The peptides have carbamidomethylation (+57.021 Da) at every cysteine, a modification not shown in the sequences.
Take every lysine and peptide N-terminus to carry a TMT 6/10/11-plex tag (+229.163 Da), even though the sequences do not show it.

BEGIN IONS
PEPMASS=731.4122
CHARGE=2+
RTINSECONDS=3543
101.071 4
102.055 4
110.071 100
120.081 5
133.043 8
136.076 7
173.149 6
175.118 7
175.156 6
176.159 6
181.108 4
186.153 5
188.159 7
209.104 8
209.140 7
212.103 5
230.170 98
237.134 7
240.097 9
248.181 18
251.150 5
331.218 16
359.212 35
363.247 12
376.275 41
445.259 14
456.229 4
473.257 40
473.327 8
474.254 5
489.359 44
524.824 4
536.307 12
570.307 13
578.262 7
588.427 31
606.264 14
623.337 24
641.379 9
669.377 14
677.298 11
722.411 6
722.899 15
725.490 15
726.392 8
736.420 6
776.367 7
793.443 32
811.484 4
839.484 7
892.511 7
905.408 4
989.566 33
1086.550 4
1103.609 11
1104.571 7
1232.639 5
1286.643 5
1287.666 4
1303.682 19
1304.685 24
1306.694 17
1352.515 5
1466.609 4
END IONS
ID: ENPVGLSCK
How sure: almost certain, 99%
Competing matches: none
Formula: C57[13C]8H110N14[15N]2O19S | Monoisotopic mass: 1460.8063 Da | Bonds covered: 8 of 8 | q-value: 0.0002 | Protein: Complement C3 (LOC528040, E1B805) | Precursor neutral mass: 1460.810 Da | Residues whose order the peaks leave open: none
Peak annotations: 230.17 -> intact tag, 376.28 -> y1, 473.26 -> b2, 359.21 -> b1, 989.57 -> y7, 793.44 -> y5, 623.34 -> y3, 331.22 -> a1, 722.90 -> prec-NH3++, 445.26 -> a2, 669.38 -> b4, 570.31 -> b3, 536.31 -> y2, 1103.61 -> y8, 641.38 -> a4, 726.39 -> b5, 133.04 -> imm C(cam), 839.48 -> b6, 892.51 -> y6, 722.41 -> prec-H2O++, 736.42 -> y4, 811.48 -> a6, 1086.55 -> b8, 102.06 -> imm E, 456.23 -> b2-NH3

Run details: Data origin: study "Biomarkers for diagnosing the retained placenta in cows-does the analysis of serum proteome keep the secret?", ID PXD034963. Sampled organism(s): Bos taurus. The sample: material: serum; time: 12-24 h after calving; mixed groups: retained placenta and physiologic puerperium samples plus pooled internal standard. The protease used was trypsin. The measurements were made on Q Exactive.